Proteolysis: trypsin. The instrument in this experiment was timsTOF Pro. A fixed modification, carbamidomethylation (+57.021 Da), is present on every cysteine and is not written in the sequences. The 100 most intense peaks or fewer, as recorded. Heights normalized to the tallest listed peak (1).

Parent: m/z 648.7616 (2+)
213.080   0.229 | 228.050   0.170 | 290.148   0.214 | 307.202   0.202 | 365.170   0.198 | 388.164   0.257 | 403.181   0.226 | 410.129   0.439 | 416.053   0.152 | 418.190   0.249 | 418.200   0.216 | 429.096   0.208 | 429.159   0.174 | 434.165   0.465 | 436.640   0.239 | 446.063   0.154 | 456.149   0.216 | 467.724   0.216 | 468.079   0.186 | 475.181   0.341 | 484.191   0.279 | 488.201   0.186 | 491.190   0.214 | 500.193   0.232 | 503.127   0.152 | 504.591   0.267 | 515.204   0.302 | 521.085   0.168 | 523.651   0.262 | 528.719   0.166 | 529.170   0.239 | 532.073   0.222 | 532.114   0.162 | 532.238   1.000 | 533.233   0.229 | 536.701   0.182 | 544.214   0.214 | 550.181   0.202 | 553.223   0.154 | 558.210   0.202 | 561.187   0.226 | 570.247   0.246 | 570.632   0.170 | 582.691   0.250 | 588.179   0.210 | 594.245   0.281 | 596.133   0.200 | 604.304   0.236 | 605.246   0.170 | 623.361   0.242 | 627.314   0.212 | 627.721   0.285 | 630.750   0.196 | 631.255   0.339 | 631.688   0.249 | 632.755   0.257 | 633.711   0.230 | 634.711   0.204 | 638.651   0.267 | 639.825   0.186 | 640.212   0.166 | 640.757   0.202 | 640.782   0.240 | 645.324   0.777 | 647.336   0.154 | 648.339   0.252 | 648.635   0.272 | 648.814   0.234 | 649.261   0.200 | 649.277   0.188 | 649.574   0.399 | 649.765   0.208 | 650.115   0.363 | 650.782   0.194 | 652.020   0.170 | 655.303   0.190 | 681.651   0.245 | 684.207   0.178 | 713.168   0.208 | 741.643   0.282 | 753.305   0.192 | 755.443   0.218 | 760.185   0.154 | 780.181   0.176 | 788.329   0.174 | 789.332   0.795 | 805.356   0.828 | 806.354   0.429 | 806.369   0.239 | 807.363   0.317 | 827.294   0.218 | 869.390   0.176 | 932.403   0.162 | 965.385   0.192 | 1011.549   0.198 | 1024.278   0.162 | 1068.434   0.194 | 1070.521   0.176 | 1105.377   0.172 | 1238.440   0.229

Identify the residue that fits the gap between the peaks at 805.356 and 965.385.
A difference of 160.029 is observed; it matches cysteine (C) with carbamidomethylation, residue mass 160.031.

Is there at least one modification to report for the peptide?
No, none to report.

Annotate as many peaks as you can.
403.181: y6^2
418.200: y3
532.238: y4
627.314: y5-H2O
645.324: y5
788.329: y6-NH3
805.356: y6
806.354: y6 iso1
807.363: y6 iso2
965.385: y7
1105.377: b9-NH3

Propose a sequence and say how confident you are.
{"ETTCCINENR": "99%"}

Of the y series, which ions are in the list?
y3, y4, y5, y6 and y7.

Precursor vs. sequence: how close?
The calculated m/z comes out at 648.7690, for an error of -11.4 ppm.

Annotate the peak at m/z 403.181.
m/z 403.181 is y6^2: the last 6 residues (CINENR), charge 2+.

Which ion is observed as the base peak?
That peak, m/z 532.238, is y4: the last 4 residues (NENR), charge 1+.